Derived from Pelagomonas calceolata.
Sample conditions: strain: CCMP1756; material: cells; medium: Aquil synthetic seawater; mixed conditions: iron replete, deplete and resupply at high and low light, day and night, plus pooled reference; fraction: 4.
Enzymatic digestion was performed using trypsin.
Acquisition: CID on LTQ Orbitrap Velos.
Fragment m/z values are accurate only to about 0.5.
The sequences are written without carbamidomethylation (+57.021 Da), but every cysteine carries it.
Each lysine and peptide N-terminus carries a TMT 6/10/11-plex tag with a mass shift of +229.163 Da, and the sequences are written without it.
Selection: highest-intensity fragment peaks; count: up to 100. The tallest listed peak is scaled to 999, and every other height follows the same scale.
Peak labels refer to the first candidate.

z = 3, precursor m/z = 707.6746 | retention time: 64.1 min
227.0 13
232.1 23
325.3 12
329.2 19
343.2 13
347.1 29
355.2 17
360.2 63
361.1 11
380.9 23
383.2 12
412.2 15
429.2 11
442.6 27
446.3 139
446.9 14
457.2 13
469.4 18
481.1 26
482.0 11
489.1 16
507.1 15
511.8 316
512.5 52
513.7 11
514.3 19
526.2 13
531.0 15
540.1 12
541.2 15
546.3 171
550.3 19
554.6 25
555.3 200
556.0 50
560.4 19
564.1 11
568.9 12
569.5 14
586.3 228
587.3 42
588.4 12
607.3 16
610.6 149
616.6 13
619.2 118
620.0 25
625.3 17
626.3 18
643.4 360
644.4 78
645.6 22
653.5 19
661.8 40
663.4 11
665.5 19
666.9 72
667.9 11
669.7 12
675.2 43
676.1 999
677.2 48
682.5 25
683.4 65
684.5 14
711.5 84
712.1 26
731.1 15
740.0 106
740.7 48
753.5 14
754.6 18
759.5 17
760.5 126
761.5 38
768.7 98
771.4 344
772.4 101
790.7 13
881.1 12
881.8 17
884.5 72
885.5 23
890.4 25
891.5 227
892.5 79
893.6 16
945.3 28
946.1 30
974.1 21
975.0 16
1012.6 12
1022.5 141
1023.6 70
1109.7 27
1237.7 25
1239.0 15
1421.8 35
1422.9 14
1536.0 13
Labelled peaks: 232.1 = y2 +GR, 360.2 = y3 +Q, 586.3 = y5 +PE, 643.4 = y6 +G, 771.4 = y8 +AG, 884.5 = y9 +L, 760.5 = b5, 891.5 = b6 +M, 446.3 = b6++, 1022.5 = b7 +M, 511.8 = b7++, 1109.7 = b8 +S, 555.3 = b8++, 1237.7 = b9 +Q, 619.2 = b9++, 676.1 = b10++ +L, 1421.8 = b11 +A, 711.5 = b11++, 740.0 = b12++ +G, 768.7 = b13++ +G, 974.1 = b17++, 682.5 = y7-H2O, 683.4 = y7-NH3, 610.6 = b9-H2O++, 666.9 = b10-H2O++, 361.1 = y3 isotope, 587.3 = y5 isotope, 644.4 = y6 isotope, 684.5 = y7-NH3 isotope, 761.5 = b5 isotope, 772.4 = y8 isotope, 885.5 = y9 isotope, 892.5 = b6 isotope, 1023.6 = b7 isotope, 1422.9 = b11 isotope
Best match: AQMEAMMSQLAGGPEQGR, 0.99
Modified residues: only the fixed ones | Chemical formula: C83[13C]4H146N25[15N]O29S3 | Theoretical neutral mass: 2120.0016 Da | Precursor mass error: +0.2 ppm | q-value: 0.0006 | Protein: STI1 domain-containing protein (PECAL_3P21020, A0A8J2SHT3) | Residues: 169-186 | Organism: Pelagomonas calceolata | Measured neutral mass: 2120.002 Da | Stretches of unproven order: A1-A5, P14-E15